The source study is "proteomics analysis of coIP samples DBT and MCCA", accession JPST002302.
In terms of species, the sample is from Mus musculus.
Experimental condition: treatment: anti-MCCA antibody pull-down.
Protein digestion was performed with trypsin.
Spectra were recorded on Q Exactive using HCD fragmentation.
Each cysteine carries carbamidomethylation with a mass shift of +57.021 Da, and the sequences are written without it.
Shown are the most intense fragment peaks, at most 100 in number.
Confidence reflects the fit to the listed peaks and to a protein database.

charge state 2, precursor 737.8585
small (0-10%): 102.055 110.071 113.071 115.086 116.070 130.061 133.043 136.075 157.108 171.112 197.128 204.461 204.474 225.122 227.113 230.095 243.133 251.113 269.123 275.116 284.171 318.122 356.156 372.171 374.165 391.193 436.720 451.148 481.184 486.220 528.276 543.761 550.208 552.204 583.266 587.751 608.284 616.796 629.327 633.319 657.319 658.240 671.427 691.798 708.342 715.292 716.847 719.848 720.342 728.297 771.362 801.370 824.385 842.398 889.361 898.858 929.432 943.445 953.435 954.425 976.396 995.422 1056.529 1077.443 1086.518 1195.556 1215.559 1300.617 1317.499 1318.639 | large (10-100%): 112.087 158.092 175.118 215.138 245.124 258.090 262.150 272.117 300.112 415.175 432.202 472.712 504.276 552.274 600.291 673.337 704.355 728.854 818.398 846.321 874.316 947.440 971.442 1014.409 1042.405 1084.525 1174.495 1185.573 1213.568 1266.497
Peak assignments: 175.118 [y1], 262.150 [y2], 391.193 [y3], 504.276 [y4], 633.319 [y5], 704.355 [y6], 818.398 [y7], 947.440 [y8], 552.274 [y9^2], 616.796 [y10^2], 673.337 [y11^2], 243.133 [b2], 528.276 [b4], 657.319 [b5], 771.362 [b6], 842.398 [b7], 971.442 [b8], 486.220 [b8^2], 1084.525 [b9], 1213.568 [b10], 157.108 [y1-H2O], 158.092 [y1-NH3], 245.124 [y2-NH3], 374.165 [y3-NH3], 801.370 [y7-NH3], 929.432 [y8-H2O], 1086.518 [y9-NH3], 543.761 [y9-NH3^2], 1215.559 [y10-NH3], 608.284 [y10-NH3^2], 225.122 [b2-H2O], 824.385 [b7-H2O], 953.435 [b8-H2O], 1195.556 [b10-H2O], 102.055 [a1], 215.138 [a2], 629.327 [a5], 943.445 [a8], 1056.529 [a9], 1185.573 [a10], 728.854 [p-H2O^2], 112.087 [immonium R-NH3]
Peptide call: Q[+0.9840]LERENAELESR - 99%
Modifications: deamidation on Q1
Matched intensity: 55%
Measured neutral mass: 1473.702 Da
Order not fixed by the main ion series: none